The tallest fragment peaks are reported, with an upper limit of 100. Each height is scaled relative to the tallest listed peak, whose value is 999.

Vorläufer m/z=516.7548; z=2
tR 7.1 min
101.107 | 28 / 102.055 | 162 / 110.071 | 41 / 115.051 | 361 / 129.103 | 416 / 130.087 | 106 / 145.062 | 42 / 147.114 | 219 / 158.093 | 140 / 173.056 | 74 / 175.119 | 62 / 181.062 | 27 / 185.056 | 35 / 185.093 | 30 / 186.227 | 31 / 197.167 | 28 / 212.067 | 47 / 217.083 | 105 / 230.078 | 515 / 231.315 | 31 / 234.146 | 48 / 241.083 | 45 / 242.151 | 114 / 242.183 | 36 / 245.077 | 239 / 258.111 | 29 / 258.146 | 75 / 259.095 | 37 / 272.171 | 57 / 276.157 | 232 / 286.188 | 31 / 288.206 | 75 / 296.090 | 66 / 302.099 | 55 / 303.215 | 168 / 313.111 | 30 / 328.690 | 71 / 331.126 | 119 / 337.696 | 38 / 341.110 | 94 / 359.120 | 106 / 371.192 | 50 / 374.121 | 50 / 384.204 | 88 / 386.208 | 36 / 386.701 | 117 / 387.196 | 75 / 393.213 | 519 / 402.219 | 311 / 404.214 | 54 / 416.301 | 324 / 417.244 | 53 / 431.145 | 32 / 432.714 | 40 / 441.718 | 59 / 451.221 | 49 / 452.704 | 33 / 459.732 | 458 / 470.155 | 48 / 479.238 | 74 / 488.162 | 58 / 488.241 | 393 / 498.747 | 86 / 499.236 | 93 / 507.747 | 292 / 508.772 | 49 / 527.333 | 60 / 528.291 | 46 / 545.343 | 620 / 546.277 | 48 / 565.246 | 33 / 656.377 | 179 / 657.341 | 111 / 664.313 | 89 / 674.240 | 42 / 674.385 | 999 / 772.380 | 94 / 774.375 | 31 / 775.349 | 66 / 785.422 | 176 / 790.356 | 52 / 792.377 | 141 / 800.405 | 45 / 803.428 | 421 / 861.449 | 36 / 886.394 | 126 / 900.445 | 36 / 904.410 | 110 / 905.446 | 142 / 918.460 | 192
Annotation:
147.114	y1 +K
303.215	y2 +R
416.301	y3 +L
545.343	y4 +E
674.385	y5 +E
337.696	y5^2+
803.428	y6 +E
402.219	y6^2+
918.460	y7 +D
459.732	y7^2+
488.241	y8^2+ +G
115.051	b2 +GG
230.078	b3 +D
359.120	b4 +E
488.162	b5 +E
886.394	b8 +ELR
129.103	y1-H2O
130.087	y1-NH3
286.188	y2-NH3
527.333	y4-H2O
656.377	y5-H2O
328.690	y5-H2O^2+
785.422	y6-H2O
393.213	y6-H2O^2+
900.445	y7-H2O
451.221	y7-NH3^2+
479.238	y8-H2O^2+
212.067	b3-H2O
341.110	b4-H2O
470.155	b5-H2O
331.126	a4
507.747	precursor-H2O^2+
145.062	int. GD-CO
173.056	int. GD
217.083	int. DE-CO
241.083	int. EE-H2O
245.077	int. DE
259.095	int. EE
302.099	int. GDE
374.121	int. DEE
431.145	int. GDEE
101.107	imm(K)
102.055	imm(E)
Peptide call: GGDEEELRK
Confidence: 99%
Not ruled out: none close
Calculated mass: 1031.4884 Da
Precursor mass error: +6.5 ppm
Explained intensity: 73%
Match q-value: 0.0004
Source protein: Pyruvate, phosphate dikinase (SAMN02745219_00017, A0A1M6A5N3)
Residues: 642-650
Neutral mass: 1031.495 Da
Peptide ends: one end was not made by the enzyme
Order not shown by the fragments: none

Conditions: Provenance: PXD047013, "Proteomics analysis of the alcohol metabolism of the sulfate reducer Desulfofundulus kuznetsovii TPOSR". Sample organism: Desulfofundulus sp. TPOSR. Conditions of this sample: strain: TPOSR (DSM 110707); genome: GCF_011393055.1; material: cells; time: mid-exponential phase. Proteolysis was carried out with trypsin. Spectra from Orbitrap Exploris 480, fragmentation method HCD.